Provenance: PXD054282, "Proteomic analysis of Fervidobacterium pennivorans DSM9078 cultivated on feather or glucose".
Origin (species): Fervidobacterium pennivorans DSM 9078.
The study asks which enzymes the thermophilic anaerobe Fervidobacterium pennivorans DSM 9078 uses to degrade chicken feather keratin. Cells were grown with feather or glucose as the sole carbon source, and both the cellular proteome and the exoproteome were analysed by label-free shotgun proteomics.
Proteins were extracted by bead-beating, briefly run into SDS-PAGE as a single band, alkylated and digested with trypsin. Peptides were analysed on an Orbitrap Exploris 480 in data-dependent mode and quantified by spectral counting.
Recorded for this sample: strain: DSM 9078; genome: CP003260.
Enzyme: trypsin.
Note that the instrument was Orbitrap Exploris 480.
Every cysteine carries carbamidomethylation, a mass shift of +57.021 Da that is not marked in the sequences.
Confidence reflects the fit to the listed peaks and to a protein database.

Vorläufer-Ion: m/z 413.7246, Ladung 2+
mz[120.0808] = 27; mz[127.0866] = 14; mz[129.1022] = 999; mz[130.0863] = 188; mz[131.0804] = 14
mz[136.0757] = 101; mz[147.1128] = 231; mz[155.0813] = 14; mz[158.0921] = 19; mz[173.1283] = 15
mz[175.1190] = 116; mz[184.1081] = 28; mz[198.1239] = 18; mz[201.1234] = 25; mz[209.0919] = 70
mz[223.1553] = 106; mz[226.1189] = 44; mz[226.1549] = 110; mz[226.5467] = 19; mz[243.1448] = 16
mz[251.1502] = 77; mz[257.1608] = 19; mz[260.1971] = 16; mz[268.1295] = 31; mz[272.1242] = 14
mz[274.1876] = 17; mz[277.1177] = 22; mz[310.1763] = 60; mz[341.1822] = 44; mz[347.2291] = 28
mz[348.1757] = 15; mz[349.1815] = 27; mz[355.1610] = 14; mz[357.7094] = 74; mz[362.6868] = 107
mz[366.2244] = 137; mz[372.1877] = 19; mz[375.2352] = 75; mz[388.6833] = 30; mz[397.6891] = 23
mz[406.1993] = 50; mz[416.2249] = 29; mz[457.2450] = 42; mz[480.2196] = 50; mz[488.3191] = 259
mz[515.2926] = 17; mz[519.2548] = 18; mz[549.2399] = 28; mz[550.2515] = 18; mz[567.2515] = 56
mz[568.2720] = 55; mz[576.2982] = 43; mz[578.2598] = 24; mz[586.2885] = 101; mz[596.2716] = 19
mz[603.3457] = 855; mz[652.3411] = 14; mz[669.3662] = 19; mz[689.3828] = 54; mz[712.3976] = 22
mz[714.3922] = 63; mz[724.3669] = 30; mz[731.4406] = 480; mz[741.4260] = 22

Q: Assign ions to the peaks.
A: 129.1022 y1-H2O, 130.0863 y1-NH3, 147.1128 y1, 223.1553 a2, 251.1502 b2, 260.1971 y2, 347.2291 y3, 480.2196 b4, 549.2399 b5-H2O, 567.2515 b5, 576.2982 y5, 689.3828 y6

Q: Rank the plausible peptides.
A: HINDSLK
Certainty: 0.99

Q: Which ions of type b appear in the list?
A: b2, b4 and b5.

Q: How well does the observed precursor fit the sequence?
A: Theory gives m/z 413.7245; the error is then +0.2 ppm.